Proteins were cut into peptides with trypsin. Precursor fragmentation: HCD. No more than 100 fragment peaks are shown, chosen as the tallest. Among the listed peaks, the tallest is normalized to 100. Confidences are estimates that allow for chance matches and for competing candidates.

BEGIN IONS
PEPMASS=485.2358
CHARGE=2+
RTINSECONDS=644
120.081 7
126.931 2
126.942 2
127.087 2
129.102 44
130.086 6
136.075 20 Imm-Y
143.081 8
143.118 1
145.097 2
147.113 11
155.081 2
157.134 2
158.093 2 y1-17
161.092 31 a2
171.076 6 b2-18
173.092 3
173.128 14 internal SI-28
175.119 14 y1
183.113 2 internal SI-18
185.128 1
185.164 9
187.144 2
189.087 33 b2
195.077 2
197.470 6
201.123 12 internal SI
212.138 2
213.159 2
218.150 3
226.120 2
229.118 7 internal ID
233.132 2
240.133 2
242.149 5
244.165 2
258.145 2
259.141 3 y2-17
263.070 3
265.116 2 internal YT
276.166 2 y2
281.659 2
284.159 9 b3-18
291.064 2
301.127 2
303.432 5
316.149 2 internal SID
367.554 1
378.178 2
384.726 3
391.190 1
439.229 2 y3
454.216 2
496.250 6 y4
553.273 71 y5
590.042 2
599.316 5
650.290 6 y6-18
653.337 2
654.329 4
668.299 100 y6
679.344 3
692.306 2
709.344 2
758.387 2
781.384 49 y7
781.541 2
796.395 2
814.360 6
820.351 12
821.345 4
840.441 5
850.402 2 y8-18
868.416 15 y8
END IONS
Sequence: TSIDGGYTR
Estimated probability: 0.99
Precursor error: +0.7 ppm
Cleavages seen: 8 of 8
Neutral mass: 968.457 Da